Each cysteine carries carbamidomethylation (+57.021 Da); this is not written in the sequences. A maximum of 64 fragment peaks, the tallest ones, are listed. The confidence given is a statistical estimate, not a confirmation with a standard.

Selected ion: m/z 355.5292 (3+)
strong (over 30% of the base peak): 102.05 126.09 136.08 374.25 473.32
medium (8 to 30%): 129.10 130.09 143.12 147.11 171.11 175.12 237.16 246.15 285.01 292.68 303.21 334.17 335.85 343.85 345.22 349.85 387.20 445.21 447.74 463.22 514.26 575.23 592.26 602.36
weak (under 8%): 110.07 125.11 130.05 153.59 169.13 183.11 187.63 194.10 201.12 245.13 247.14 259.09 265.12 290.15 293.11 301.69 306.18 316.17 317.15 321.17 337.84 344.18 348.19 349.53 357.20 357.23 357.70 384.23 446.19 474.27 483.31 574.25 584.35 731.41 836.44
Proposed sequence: [+42.0106]-KYEEVARK, 99%
Explained intensity: 72%
Backbone bonds with an ion: 7 of 7
Residues whose order the peaks leave open: none
What each peak is: {"immonium E": 102.05, "y1-18": 129.10, "y1-17": 130.09, "immonium Y": 136.08, "a1": 143.12, "y1": 147.11, "b1": 171.11, "y3^2": 187.63, "y4^2": 237.16, "internal EE": 259.09, "internal YE-28": 265.12, "y5-18^2": 292.68, "internal YE": 293.11, "y5^2": 301.69, "y2": 303.21, "a2": 306.18, "b2-18": 316.17, "b2-17": 317.15, "b2": 334.17, "prec-18^3": 349.53, "prec-17^3": 349.85, "y6-18^2": 357.20, "y3-17": 357.23, "y3": 374.25, "b3-18": 445.21, "b3-17": 446.19, "y7^2": 447.74, "b3": 463.22, "y4": 473.32, "b4-18": 574.25, "b4-17": 575.23, "y5-18": 584.35, "b4": 592.26, "y5": 602.36, "y6": 731.41}

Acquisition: Origin (species): Homo sapiens. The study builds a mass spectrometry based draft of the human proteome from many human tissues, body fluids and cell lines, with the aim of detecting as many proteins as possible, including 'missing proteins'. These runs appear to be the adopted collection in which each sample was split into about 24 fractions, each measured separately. Digestion enzyme: trypsin. The spectra were recorded with HCD fragmentation.